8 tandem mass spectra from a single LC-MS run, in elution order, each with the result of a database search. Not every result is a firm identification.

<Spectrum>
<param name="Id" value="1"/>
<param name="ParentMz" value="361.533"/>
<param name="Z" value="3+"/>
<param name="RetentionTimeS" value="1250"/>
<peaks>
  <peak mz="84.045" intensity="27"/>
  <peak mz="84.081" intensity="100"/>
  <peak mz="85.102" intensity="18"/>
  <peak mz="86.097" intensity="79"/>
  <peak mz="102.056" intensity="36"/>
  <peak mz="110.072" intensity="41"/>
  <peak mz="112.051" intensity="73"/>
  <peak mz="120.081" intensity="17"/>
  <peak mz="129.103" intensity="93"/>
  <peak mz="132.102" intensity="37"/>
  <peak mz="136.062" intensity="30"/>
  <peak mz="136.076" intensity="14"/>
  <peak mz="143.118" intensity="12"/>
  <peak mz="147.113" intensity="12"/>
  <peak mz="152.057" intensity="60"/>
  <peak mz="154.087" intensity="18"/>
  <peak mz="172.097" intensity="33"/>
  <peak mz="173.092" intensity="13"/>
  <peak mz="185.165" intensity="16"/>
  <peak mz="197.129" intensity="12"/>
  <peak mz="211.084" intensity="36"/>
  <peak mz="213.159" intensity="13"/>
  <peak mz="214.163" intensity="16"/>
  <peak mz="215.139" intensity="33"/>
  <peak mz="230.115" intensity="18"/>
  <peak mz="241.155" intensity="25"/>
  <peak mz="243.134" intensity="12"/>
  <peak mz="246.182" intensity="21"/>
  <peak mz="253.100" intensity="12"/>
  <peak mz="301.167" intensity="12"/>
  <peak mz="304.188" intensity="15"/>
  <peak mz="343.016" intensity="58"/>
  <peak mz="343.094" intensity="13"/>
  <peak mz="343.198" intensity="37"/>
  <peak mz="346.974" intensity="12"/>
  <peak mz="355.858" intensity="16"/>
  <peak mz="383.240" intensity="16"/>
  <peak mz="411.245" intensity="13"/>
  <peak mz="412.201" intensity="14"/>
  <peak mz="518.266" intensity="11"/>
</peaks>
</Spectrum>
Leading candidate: KLEEAEHKV - favoured, 70% or TLELQDHVK - outside chance, 5% or none of these - outside chance, 25%
Precursor neutral mass: 1081.577 Da
Marked peaks (top candidate):
imm E-H2O: 84.045
imm K-NH3: 84.081
imm L/I: 86.097
imm E: 102.056
imm H: 110.072
y2: 246.182
parent-NH3^3+: 355.858
y3: 383.240
y7-H2O^2+: 412.201

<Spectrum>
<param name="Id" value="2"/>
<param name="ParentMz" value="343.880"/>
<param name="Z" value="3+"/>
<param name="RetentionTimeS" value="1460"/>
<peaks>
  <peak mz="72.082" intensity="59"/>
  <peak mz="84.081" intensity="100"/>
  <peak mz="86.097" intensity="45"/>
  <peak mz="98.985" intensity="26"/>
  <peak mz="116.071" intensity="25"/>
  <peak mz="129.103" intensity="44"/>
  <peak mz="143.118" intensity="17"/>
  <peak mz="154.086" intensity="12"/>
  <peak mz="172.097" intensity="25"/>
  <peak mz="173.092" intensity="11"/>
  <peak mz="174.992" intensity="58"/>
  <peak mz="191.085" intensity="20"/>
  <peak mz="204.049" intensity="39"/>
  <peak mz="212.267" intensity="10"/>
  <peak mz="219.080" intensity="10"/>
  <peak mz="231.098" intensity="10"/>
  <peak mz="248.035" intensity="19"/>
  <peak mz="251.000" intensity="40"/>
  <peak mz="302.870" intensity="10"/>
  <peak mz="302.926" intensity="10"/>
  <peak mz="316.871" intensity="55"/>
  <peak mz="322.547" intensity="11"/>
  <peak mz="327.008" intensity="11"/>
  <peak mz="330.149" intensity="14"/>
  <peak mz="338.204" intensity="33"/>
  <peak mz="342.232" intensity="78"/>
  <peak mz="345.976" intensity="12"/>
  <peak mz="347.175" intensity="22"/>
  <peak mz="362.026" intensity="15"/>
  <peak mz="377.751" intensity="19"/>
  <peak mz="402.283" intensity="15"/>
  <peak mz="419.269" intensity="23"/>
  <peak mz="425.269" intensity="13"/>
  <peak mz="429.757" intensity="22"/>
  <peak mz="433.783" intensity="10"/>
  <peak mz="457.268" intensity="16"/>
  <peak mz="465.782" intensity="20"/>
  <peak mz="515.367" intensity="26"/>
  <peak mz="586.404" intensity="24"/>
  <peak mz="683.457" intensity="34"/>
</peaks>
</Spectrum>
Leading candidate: KM[Oxidation]APALRKV - secure, 99%
Molecular formula: C45H84N14O11S; Intensity explained: 45%; From protein: NADH dehydrogenase [ubiquinone] iron-sulfur protein 7, mitochondrial (NDUFS7, O75251); Precursor neutral mass: 1028.618 Da
Marked peaks:
imm V: 72.082
imm K-NH3: 84.081
imm L/I: 86.097
parent-CH4SO^3+: 322.547
b3-NH3: 330.149
parent-NH3^3+: 338.204
y6^2+: 342.232
b3: 347.175
y7^2+: 377.751
y3: 402.283
y4: 515.367
y5: 586.404
y6: 683.457

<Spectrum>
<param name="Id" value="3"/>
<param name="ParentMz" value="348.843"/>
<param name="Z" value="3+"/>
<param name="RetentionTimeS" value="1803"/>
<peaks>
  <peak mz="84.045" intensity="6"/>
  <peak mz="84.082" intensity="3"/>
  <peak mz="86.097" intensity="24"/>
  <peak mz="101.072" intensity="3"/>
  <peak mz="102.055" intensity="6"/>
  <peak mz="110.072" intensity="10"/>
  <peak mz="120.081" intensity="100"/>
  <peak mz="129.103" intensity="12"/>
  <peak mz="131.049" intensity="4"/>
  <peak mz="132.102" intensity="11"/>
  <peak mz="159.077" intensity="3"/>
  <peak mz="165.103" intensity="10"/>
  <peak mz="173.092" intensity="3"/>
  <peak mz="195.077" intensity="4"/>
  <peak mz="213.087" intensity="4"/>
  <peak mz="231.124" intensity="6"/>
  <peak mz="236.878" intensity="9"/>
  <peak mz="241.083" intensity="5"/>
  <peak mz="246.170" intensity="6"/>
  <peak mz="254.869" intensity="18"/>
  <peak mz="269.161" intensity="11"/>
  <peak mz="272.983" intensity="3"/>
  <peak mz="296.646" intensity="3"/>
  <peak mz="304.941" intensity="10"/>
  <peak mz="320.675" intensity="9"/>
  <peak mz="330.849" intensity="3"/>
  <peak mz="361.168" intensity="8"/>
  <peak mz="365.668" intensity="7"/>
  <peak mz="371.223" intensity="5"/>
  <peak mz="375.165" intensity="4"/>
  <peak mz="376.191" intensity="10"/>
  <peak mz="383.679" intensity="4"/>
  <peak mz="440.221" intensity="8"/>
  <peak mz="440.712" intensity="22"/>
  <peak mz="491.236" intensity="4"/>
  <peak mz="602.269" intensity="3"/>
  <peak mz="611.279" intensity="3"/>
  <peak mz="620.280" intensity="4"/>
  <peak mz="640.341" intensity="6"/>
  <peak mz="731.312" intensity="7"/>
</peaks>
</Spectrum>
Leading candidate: FQEGGEKHL - probable, 90%
Molecular formula: C46H69N13O15; Intensity explained: 60%; From protein: THO complex subunit 2 (THOC2, Q8NI27); Precursor neutral mass: 1043.507 Da
Marked peaks:
imm E-H2O: 84.045
imm K-NH3: 84.082
imm L/I: 86.097
imm Q: 101.072
imm E: 102.055
imm H: 110.072
imm F: 120.081
y1: 132.102
y2: 269.161
y6^2+: 320.675
y7-H2O^2+: 376.191
y8-H2O^2+: 440.221
y8-NH3^2+: 440.712
y6: 640.341

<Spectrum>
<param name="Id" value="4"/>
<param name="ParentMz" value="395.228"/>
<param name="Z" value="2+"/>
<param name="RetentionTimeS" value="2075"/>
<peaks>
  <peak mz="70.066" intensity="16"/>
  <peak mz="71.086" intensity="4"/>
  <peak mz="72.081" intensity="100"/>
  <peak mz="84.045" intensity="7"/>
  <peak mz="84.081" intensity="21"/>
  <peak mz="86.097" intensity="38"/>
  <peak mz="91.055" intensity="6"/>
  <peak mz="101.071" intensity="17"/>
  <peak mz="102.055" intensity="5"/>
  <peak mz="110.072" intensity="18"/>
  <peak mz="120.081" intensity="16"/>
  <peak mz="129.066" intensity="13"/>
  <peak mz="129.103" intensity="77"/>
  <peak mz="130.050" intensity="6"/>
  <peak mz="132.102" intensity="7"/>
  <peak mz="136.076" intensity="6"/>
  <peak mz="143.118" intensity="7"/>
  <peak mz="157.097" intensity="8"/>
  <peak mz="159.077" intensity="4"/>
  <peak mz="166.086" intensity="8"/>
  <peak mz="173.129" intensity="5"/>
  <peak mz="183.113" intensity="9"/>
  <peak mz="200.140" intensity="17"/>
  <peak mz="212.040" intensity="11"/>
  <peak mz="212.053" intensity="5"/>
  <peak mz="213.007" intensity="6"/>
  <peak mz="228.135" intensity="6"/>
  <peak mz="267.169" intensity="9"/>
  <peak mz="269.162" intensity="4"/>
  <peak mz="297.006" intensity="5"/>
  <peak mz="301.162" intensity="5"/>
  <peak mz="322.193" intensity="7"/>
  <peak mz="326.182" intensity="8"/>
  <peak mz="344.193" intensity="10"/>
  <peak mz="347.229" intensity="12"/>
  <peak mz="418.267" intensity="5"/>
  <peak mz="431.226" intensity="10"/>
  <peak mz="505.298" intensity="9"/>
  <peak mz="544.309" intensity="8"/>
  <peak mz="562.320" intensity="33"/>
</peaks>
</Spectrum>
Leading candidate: GAVGSAKSL - secure, 99%
Molecular formula: C33H60N10O12; Intensity explained: 69%; From protein: HEAT repeat-containing protein 5B (HEATR5B, Q9P2D3); Precursor neutral mass: 788.441 Da
Marked peaks:
imm V: 72.081
imm K-NH3: 84.081
imm L/I: 86.097
a2: 101.071
b2: 129.066
VG-CO internal: 129.103
y1: 132.102
VG internal: 157.097
SA internal: 159.077
a3: 200.140
b3: 228.135
y7-H2O^2+: 322.193
GSAK internal: 344.193
y3: 347.229
y4: 418.267
y5: 505.298
y6-H2O: 544.309
y6: 562.320

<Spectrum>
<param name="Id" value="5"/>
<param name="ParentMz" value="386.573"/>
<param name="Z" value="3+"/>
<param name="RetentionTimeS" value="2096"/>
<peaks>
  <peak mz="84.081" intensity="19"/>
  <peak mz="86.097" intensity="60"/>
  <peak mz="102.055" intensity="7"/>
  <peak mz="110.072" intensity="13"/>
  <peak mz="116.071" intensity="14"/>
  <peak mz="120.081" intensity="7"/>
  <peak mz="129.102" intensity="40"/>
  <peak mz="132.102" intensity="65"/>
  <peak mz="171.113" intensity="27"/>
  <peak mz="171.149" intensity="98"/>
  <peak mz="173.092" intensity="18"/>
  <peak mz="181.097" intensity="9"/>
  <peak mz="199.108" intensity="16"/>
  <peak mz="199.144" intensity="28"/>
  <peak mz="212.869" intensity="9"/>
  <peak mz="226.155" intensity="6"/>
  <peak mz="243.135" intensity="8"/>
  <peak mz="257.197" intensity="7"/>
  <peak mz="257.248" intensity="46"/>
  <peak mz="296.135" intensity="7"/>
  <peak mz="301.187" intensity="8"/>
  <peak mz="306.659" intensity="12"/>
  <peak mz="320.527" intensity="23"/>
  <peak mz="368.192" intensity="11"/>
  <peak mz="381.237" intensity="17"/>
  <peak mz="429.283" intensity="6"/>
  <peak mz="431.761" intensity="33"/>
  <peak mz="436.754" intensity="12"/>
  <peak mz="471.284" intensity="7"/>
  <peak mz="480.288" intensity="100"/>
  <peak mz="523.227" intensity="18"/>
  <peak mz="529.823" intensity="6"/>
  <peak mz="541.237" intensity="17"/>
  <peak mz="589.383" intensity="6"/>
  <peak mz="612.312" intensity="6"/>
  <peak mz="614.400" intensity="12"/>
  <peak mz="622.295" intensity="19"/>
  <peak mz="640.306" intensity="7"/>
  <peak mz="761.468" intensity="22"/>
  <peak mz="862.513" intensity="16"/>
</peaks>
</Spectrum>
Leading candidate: VVPTFGKKKGP - secure, 99%
Molecular formula: C55H92N14O13; Intensity explained: 57%; From protein: Ubiquitin-like FUBI-ribosomal protein eS30 fusion protein (FAU, P62861); Precursor neutral mass: 1156.697 Da
Marked peaks:
imm K-NH3: 84.081
y1: 116.071
imm F: 120.081
PT-CO internal: 171.113
a2: 171.149
y2: 173.092
PT-H2O internal: 181.097
PT internal: 199.108
b2: 199.144
KK internal: 257.197
y3: 301.187
y9^3+: 320.527
y7^2+: 381.237
y4: 429.283
y8^2+: 431.761
y9-H2O^2+: 471.284
y9^2+: 480.288
y10^2+: 529.823
y6: 614.400
y7: 761.468
y8: 862.513

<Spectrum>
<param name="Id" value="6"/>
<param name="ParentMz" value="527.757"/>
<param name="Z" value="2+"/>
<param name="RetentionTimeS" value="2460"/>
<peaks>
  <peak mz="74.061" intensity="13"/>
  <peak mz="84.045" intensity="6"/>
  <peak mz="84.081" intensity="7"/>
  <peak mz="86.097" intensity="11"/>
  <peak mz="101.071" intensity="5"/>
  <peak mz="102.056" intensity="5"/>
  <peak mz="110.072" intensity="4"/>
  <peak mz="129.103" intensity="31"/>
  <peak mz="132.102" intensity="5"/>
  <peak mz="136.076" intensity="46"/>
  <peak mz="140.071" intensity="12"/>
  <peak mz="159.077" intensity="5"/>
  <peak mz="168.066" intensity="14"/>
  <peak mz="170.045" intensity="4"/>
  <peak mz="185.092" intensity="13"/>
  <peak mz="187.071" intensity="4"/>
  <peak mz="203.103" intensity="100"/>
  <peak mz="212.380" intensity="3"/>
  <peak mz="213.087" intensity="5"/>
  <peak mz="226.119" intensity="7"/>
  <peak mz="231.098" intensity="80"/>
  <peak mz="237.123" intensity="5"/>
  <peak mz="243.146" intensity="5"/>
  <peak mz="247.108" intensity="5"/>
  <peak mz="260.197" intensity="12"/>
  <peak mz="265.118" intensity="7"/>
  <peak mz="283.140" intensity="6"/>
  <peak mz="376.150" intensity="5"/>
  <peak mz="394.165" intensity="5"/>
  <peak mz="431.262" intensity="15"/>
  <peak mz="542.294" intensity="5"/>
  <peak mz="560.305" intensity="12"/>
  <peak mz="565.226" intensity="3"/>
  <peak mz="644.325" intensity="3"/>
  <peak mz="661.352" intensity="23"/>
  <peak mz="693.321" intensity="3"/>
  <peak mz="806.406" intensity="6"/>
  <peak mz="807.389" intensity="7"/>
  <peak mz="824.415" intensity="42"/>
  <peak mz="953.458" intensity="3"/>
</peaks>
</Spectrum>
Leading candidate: TEYTEGNKL - secure, 99%
Molecular formula: C45H71N11O18; Intensity explained: 81%; From protein: E3 ubiquitin-protein ligase RLIM (RLIM, Q9NVW2); Precursor neutral mass: 1053.499 Da
Marked peaks:
a1: 74.061
imm E-H2O: 84.045
imm K-NH3: 84.081
imm L/I: 86.097
imm E: 102.056
y1: 132.102
imm Y: 136.076
EG-CO internal: 159.077
EG internal: 187.071
a2: 203.103
b2-H2O: 213.087
b2: 231.098
YT-CO internal: 237.123
NK internal: 243.146
YT-H2O internal: 247.108
y2: 260.197
YT internal: 265.118
b3-H2O: 376.150
b3: 394.165
y4: 431.262
y5-H2O: 542.294
y5: 560.305
y6-NH3: 644.325
y6: 661.352
y7-H2O: 806.406
y7-NH3: 807.389
y7: 824.415
y8: 953.458

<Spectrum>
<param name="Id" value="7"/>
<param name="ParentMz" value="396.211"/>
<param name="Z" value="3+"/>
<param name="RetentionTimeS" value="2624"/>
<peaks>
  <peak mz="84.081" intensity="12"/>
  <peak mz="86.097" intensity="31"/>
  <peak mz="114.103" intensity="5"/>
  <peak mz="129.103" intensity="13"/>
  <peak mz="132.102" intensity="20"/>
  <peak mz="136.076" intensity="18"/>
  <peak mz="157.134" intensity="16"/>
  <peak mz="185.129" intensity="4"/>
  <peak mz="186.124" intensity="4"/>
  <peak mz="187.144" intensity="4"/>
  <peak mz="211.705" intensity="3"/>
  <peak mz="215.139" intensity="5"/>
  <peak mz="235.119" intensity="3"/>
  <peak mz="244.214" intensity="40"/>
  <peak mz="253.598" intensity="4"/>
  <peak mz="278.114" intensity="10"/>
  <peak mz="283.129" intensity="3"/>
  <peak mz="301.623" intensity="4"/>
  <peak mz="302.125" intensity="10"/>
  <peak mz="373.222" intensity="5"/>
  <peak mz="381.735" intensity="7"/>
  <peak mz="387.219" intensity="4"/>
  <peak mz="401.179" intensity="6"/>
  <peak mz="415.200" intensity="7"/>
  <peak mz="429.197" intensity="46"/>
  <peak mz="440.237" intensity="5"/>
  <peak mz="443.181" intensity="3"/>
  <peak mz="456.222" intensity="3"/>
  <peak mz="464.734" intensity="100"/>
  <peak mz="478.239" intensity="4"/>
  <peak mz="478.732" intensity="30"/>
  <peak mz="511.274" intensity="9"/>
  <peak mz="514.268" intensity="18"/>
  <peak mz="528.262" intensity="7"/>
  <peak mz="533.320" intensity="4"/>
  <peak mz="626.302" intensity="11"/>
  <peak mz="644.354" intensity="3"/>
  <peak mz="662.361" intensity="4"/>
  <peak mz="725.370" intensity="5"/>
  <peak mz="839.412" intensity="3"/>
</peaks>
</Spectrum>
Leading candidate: REDERGNVVL - probable, 90%
Molecular formula: C48H83N17O18; Intensity explained: 29%; From protein: Kinesin-like protein KIF7 (KIF7, Q2M1P5); Precursor neutral mass: 1185.611 Da
Marked peaks:
imm L/I: 86.097
y1: 132.102
b3: 401.179
b7^2+: 429.197
b8^2+: 478.732
b9^2+: 528.262

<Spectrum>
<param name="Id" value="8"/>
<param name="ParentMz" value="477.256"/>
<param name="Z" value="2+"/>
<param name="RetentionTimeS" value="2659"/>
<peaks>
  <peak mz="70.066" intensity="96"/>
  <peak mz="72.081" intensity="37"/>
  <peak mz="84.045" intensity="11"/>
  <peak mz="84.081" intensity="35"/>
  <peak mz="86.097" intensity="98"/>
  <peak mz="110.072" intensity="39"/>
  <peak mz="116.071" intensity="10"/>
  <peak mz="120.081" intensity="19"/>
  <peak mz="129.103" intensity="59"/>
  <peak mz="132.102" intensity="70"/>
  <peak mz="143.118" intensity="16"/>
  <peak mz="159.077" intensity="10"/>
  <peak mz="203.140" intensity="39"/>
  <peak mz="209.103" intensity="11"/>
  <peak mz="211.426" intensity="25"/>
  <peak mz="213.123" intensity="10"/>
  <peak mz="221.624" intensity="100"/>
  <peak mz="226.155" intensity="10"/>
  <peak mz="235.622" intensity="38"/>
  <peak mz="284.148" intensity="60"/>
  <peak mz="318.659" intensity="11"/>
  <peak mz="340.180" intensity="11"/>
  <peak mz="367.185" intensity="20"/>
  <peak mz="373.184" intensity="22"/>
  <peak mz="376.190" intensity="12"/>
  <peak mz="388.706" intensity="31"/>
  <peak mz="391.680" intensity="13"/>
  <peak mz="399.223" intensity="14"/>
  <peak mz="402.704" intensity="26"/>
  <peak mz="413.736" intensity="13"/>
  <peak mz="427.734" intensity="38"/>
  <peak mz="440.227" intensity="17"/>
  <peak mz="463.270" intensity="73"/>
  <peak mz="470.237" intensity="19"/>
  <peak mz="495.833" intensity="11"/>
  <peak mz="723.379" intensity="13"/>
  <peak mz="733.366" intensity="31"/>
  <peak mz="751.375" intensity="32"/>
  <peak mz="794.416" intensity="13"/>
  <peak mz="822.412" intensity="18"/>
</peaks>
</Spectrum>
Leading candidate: RESPPPSAL - secure, 99%
Molecular formula: C41H68N12O14; Intensity explained: 51%; From protein: Myb-related transcription factor, partner of profilin (MYPOP, Q86VE0); Precursor neutral mass: 952.497 Da
Marked peaks:
imm P: 70.066
imm E-H2O: 84.045
imm L/I: 86.097
y1: 132.102
SA internal: 159.077
y2: 203.140
b4^2+: 235.622
b5^2+: 284.148
b7-H2O^2+: 367.185
b3: 373.184
b7^2+: 376.190
b8-H2O^2+: 402.704
b4: 470.237
a7: 723.379
b7-H2O: 733.366
b7: 751.375
a8: 794.416
b8: 822.412

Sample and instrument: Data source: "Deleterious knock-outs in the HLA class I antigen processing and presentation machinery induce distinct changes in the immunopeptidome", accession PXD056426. Taxonomy: Homo sapiens. Sample conditions: strain: HAP1; material: cultured cells; extract: HLA class I immunopeptides (W6/32 immunoprecipitation). Enzyme field: none; sample not digested. Spectra from Q Exactive HF, fragmentation method HCD.